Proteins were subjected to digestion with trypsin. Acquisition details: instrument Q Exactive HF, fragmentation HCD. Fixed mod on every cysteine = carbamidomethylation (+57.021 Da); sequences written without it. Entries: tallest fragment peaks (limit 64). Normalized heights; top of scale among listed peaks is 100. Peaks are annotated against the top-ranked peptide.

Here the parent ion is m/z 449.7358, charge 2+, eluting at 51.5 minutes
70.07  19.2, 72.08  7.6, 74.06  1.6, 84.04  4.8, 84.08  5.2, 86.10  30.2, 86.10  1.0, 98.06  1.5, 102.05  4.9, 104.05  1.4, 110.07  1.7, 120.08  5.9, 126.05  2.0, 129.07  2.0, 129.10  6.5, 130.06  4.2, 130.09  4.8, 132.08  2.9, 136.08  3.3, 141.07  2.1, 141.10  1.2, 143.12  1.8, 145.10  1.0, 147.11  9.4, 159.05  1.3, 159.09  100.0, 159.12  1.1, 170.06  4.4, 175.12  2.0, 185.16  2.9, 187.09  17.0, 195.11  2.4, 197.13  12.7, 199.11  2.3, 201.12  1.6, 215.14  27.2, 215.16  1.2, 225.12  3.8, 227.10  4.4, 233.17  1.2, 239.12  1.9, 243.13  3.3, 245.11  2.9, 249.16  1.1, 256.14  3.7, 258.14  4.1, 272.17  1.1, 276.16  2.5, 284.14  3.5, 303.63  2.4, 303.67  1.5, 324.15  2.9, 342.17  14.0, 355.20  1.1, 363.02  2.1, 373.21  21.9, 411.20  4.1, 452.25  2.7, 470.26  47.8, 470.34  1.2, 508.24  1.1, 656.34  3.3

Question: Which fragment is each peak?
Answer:
y1: 147.11
y2: 276.16
y3: 373.21
y4: 470.26
y5: 656.34
b2: 243.13
y1-H2O: 129.10
y1-NH3: 130.09
y2-H2O: 258.14
y3-H2O: 355.20
y4-H2O: 452.25
b2-H2O: 225.12
b3-H2O: 411.20
a1: 102.05
a2: 215.14
int(PP): 195.11
int(PE-CO): 199.11
int(PE): 227.10
int(WP-CO): 256.14
int(WP): 284.14
int(PPE): 324.15
immonium P: 70.07
immonium E-H2O: 84.04
immonium K-NH3: 84.08
immonium L/I: 86.10
immonium W: 159.09

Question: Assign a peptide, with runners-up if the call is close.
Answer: ELWPPEK - firm

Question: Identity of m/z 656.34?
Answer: m/z: 656.34 | Ion: y5 | Description: the last 5 residues (WPPEK), charge 1+

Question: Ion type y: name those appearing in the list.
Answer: y1, y2, y3, y4 and y5.

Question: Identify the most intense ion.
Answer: m/z 159.09 is labelled immonium W, which refers to the immonium ion of tryptophan.

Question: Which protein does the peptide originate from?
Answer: Protein PET100 homolog, mitochondrial (PET100, P0DJ07, Homo sapiens), residues 40 to 46.